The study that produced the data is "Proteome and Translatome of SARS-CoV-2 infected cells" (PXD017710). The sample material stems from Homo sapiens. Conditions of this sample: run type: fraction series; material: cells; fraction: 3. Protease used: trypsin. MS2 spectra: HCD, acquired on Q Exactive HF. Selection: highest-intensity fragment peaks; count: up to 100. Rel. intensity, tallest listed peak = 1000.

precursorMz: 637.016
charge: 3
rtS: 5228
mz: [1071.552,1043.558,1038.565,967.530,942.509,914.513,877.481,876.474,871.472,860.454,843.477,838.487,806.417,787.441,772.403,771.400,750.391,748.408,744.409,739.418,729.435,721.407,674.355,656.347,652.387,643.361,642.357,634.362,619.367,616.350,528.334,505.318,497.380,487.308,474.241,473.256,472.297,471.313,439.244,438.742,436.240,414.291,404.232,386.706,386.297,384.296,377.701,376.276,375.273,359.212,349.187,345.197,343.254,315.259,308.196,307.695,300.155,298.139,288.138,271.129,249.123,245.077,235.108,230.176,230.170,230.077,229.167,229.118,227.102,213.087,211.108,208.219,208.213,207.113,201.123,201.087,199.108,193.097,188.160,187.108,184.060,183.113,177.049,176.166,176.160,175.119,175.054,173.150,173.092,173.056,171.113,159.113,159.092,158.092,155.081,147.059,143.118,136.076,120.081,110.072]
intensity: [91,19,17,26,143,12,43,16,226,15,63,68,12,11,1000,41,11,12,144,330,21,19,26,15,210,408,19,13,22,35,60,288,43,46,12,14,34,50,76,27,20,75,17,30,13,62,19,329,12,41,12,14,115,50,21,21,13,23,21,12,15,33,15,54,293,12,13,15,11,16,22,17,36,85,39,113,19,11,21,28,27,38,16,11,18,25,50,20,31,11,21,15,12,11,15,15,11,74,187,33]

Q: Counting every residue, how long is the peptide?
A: The peptide is 14 residues long.

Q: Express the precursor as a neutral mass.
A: Using (m/z − 1.00728) × 3, the mass is 1908.026 Da.

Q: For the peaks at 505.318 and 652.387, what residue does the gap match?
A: The residue matching the gap of 147.069 is phenylalanine (F), residue mass 147.068.

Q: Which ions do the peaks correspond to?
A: y1 +K(tmt) 376.276, y2 +E 505.318, y3 +F 652.387, y4 +S 739.418, y5 +V 838.487, y6 +E 967.530, y7 +A 1038.565, b1 +(tmt)-I 343.254, b2 +A 414.291, b3 +G 471.313, b4 +G 528.334, b5 +D 643.361, b6 +E 772.403, b7 +V 871.472, b8 +A 942.509, b9 +E 1071.552, y2-H2O 487.308, y4-H2O 721.407, a1 315.259, a2 386.297, a6 744.409, a7 843.477, a8 914.513, a9 1043.558, int VA-CO 143.118, int VS-CO 159.113, int VA 171.113, int GD 173.056, int AE-CO 173.092, int VS 187.108, int AE 201.087, int EV-CO 201.123, int SF-CO 207.113, int EV-H2O 211.108, int EV 229.118, int GGD 230.077, int SF 235.108, int DE 245.077, int EVA 300.155, imm. F 120.081, tag ion 230.170

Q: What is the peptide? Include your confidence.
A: (tmt)-IAGGDEVAEVSFEK(tmt)
Chance of being right: 99%
Could also be: none close

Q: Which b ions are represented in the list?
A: b1, b2, b3, b4, b5, b6, b7, b8 and b9.

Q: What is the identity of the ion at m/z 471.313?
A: At m/z 471.313: b3, corresponding to the first 3 residues (IAG), charge 1+.

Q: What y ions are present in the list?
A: y1, y2, y3, y4, y5, y6 and y7.

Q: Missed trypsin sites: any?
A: There are none.